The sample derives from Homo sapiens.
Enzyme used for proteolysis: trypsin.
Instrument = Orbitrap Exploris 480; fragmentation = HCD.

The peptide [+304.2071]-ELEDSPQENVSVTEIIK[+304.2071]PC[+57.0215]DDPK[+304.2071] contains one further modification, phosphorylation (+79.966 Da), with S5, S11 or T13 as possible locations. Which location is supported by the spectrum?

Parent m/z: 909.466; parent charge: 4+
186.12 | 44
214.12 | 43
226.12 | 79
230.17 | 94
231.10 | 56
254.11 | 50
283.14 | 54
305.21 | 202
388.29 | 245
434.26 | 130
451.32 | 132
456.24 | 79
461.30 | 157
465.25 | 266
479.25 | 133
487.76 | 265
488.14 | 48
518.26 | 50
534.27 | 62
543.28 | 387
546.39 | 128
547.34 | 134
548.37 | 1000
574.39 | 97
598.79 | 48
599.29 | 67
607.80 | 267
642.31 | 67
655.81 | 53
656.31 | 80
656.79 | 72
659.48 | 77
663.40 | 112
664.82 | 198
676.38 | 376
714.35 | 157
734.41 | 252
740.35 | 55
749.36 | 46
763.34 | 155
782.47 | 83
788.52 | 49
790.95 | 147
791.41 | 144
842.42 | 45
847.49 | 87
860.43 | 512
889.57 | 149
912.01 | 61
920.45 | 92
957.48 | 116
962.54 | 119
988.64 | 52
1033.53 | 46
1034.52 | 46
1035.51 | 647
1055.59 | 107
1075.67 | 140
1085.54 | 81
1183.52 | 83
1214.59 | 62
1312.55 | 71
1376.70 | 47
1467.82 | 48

The site that agrees with y13^2+ at 1055.59 and b7 at 1183.52 is S5 and not S11. Localization to S5 is in line with y11^2+ at 962.54, y13^2+ at 1055.59 and b7 at 1183.52; localization to T13 is not. [+304.2071]-ELEDS[+79.9663]PQENVSVTEIIK[+304.2071]PC[+57.0215]DDPK[+304.2071], with S5 as the site.

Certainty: high
Peaks accounted for: 451.32 [y1], 548.37 [y2], 663.40 [y3], 1035.51 [y6], 518.26 [y6^2+], 1467.82 [y7], 734.41 [y7^2+], 790.95 [y8^2+], 847.49 [y9^2+], 912.01 [y10^2+], 962.54 [y11^2+], 1055.59 [y13^2+], 434.26 [b1], 547.34 [b2], 676.38 [b3], 791.41 [b4], 1183.52 [b7], 920.45 [y5-18], 860.43 [b5-98], 957.48 [b6-98], 1085.54 [b7-98], 1214.59 [b8-98], 186.12 [internal NV-28], 214.12 [internal NV], 226.12 [internal PQ], 231.10 [internal TE], 488.14 [internal PC[+57.0215]DD], 546.39 [internal IK[+304.2071]], 659.48 [internal IIK[+304.2071]], 788.52 [internal EIIK[+304.2071]], 305.21 [cleaved tag]